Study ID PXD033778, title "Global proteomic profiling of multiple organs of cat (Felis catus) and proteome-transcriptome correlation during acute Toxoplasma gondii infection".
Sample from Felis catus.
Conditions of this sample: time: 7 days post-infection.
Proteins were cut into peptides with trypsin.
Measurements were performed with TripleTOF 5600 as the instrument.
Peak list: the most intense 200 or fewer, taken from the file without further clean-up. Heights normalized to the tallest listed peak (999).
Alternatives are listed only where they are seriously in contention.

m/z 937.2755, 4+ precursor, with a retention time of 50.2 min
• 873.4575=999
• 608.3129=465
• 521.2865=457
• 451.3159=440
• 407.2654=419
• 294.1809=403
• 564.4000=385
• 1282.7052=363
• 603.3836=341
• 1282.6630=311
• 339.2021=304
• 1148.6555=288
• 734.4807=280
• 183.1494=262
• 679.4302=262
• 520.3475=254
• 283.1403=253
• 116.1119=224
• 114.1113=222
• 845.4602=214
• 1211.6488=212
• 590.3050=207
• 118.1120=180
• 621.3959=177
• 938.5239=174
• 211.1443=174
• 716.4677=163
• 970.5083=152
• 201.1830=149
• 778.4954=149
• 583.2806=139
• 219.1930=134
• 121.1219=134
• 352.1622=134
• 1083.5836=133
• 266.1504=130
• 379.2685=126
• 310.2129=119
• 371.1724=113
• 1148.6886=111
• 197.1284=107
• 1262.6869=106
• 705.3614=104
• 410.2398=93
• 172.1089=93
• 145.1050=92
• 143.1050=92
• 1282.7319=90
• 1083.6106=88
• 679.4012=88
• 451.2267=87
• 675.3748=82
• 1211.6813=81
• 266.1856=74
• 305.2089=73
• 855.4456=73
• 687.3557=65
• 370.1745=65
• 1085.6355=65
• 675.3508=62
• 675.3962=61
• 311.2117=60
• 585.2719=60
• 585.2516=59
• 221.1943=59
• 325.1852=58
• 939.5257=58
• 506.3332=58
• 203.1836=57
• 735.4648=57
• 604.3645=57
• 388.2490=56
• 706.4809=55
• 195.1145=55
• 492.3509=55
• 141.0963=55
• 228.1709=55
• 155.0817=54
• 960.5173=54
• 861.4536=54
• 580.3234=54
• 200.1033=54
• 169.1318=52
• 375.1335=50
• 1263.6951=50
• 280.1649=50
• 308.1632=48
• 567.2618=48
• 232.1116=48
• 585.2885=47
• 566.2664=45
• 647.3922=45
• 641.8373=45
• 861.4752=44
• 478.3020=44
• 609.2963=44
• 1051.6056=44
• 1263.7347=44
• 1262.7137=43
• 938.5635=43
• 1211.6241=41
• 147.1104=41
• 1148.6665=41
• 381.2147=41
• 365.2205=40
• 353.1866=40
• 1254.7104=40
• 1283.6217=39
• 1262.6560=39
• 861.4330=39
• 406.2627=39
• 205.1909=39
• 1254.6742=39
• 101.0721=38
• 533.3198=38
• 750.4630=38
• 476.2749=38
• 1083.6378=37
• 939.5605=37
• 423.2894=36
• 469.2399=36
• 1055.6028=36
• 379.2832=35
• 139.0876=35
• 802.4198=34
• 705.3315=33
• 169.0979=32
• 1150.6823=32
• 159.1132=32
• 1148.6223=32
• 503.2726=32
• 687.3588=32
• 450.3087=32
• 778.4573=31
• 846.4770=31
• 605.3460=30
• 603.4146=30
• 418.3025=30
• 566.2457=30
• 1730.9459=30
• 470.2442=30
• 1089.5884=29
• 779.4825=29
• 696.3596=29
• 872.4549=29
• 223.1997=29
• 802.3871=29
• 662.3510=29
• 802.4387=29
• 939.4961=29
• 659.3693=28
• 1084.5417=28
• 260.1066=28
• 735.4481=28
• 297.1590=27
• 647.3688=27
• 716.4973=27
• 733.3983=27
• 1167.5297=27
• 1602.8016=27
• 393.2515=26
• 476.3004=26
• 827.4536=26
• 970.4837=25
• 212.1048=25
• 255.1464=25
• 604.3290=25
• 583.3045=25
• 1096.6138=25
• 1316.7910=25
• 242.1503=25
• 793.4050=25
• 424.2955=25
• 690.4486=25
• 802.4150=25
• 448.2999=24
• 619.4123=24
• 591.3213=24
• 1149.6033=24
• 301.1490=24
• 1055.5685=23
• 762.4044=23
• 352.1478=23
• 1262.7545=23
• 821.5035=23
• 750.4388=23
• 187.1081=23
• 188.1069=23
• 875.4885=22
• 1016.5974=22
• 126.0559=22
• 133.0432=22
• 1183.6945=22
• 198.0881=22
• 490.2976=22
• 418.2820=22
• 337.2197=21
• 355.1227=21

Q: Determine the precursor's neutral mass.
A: 3745.073 Da, obtained as 4 × (m/z − 1.00728).

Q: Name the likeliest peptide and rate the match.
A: [iTRAQ8plex]-TDSPPAPIQAPPVILTLPGQSVNPLC[Carbamidomethyl]VDIK[iTRAQ8plex]
Est. probability: 99%
Other contenders: none found

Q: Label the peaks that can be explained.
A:
451.3159 → y1
564.4000 → y2
679.4302 → y3
778.4954 → y4
1051.6056 → y6
1148.6665 → y7
1262.7137 → y8
1730.9459 → y13
406.2627 → b1
521.2865 → b2
608.3129 → b3
705.3614 → b4
802.4198 → b5
873.4575 → b6
970.5083 → b7
1083.6106 → b8
1211.6488 → b9
1282.7052 → b10
503.2726 → b2-H2O
590.3050 → b3-H2O
687.3557 → b4-H2O
855.4456 → b6-H2O
580.3234 → a3
845.4602 → a6
1055.6028 → a8
266.1504 → int. PPA
283.1403 → int. PGQ
294.1809 → int. PPV
301.1490 → int. SVN
310.2129 → int. PVI
325.1852 → int. NPL
339.2021 → int. PIQ
371.1724 → int. PLC[Carbamidomethyl]
375.1335 → int. C[Carbamidomethyl]VD
407.2654 → int. PPVI
410.2398 → int. APIQ
469.2399 → int. PGQSV
470.2442 → int. PLC[Carbamidomethyl]V
520.3475 → int. PPVIL
583.2806 → int. PGQSVN
585.2719 → int. PLC[Carbamidomethyl]VD
621.3959 → int. PPVILT
101.0721 → imm. Q
133.0432 → imm. C(cam)
305.2089 → cleaved tag
114.1113 → tag reporter
116.1119 → tag reporter
118.1120 → tag reporter
121.1219 → tag reporter
Further peaks fit a co-eluting peptide: [iTRAQ8plex]-IDEAQVEQDAQALFQAGELK[iTRAQ8plex] (3+, m/z 937.83): b2 533.3198, b4 733.3983, y4 750.4630, y5 821.5035, b5 861.4536